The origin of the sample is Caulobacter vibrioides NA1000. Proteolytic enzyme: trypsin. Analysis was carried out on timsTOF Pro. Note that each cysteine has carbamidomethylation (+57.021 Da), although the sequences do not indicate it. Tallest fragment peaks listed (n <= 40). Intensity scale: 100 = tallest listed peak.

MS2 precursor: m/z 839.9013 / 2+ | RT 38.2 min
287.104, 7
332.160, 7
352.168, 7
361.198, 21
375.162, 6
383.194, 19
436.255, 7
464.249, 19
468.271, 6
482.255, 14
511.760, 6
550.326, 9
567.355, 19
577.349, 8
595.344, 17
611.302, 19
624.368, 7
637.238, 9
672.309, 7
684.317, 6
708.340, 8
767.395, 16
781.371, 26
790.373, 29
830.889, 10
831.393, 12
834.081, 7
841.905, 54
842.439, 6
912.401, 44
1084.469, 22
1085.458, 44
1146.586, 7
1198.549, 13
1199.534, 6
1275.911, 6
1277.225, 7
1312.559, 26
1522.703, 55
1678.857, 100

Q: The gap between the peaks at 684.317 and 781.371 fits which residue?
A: Observed difference: 97.054. Matching residue: proline (P). Residue mass: 97.053.

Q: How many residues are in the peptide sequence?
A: 15 residues long.

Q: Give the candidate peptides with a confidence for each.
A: VGPLDLGDMPEGHWR
Certainty: very high

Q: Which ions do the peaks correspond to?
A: [(361.198, "y2"), (383.194, "int GPLD"), (464.249, "b5-18"), (482.255, "b5"), (595.344, "b6"), (611.302, "int PLDLGD"), (684.317, "y5"), (767.395, "b8"), (781.371, "y6"), (790.373, "y14^2"), (830.889, "p-18^2"), (831.393, "p-17^2"), (912.401, "y7"), (1084.469, "y9"), (1312.559, "y11"), (1522.703, "y13")]

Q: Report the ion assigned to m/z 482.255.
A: Ion b5 is the peak at m/z 482.255: the first 5 residues (VGPLD), charge 1+.

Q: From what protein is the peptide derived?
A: Dual-specificity RNA pseudouridine synthase RluF (CCNA_00898, A0A0H3C4W2), residues 228 to 242.

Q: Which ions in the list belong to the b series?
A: b5, b6 and b8.